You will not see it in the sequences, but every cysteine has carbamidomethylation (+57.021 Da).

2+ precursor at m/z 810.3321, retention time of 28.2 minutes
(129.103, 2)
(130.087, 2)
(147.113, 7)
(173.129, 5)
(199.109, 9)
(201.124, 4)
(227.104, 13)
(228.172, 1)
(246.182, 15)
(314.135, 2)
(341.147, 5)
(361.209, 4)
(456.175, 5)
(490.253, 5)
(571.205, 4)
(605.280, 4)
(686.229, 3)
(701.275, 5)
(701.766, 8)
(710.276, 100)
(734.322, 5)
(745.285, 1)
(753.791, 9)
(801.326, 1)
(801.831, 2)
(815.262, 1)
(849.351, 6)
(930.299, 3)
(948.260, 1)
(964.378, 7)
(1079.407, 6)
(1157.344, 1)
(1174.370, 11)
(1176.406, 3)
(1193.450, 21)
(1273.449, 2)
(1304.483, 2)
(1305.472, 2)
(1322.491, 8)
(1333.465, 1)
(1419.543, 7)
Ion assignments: [(129.103, "y1-H2O"), (130.087, "y1-NH3"), (147.113, "y1"), (173.129, "a2"), (199.109, "PE-CO internal"), (201.124, "b2"), (227.104, "PE internal"), (228.172, "y2-H2O"), (246.182, "y2"), (314.135, "SPE internal"), (341.147, "PEN internal"), (361.209, "y3"), (456.175, "PEND internal"), (490.253, "y4"), (571.205, "PENDD internal"), (605.280, "y5"), (686.229, "PENDDD internal"), (701.275, "y12-H2O++"), (701.766, "y12-NH3++"), (710.276, "y12++"), (734.322, "y6"), (745.285, "y13-NH3++"), (753.791, "y13++"), (801.326, "prec-H2O++"), (801.831, "prec-H2O++ M+1"), (849.351, "y7"), (964.378, "y8"), (1079.407, "y9"), (1193.450, "y10"), (1304.483, "y11-H2O"), (1305.472, "y11-NH3"), (1322.491, "y11"), (1419.543, "y12")]
Best match: LSPENDDDEDEDVK - secure, 99%
Mods: none; Theoretical neutral mass: 1618.6482 Da; Bond coverage: 13 of 13; Protein match: NBPF family member NBPF3 (NBPF3, Q9H094); Neutral mass: 1618.650 Da; Order not shown by the fragments: none

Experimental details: Species of origin: Homo sapiens. The digesting enzyme was trypsin. Peptides were fragmented with HCD.